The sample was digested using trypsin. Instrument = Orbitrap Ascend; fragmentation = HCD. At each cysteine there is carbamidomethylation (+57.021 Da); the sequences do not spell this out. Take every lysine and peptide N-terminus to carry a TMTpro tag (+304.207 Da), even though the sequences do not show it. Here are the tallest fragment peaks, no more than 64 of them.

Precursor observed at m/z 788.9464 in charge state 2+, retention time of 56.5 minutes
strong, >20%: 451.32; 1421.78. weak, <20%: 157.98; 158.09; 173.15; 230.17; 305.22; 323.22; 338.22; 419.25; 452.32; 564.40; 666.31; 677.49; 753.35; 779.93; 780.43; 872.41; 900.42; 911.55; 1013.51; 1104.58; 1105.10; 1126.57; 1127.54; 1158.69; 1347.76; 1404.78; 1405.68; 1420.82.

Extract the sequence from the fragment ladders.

Neutral mass 1575.878 Da (precursor m/z 788.9464, 2+).

y ladder (C-terminus first), start = water + proton (19.018):
y1 451.32: +432.30 = K(+304.21)
y2 564.40: +113.08 = L/I
y3 677.49: +113.09 = L/I
End of the y ladder to MH+: 899.40 = an open gap

b ions, from the N-terminus, starting at a proton (1.007):
b1 419.25: +418.24 = N with the terminal +304.21
b3 666.31: +247.06 = maybe C(+57.02) + S; order not shown
b4 753.35: +87.04 = S
b5 900.42: +147.07 = F
b6 1013.51: +113.09 = L/I
From: last b ion; to: whole peptide (MH+ - H2O); difference: 545.36 = an open gap

So far the sequence reads N[247.06 Da]SFLLK, with masses in place of the unread parts. Mass does not tell L from I, so L stands for either.

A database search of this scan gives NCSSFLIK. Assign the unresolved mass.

247.06: C[Carbamidomethyl]S, 247.063 by calculation
Its calculated mass is 1575.894 Da, and the precursor gives 1575.878.

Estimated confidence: confident
Peak identities: 419.25 [b1] | 451.32 [y1] | 564.40 [y2] | 666.31 [b3] | 677.49 [y3] | 753.35 [b4] | 779.93 [p-H2O(2+)] | 780.43 [p-NH3(2+)] | 872.41 [a5] | 900.42 [b5] | 1013.51 [b6] | 1126.57 [b7]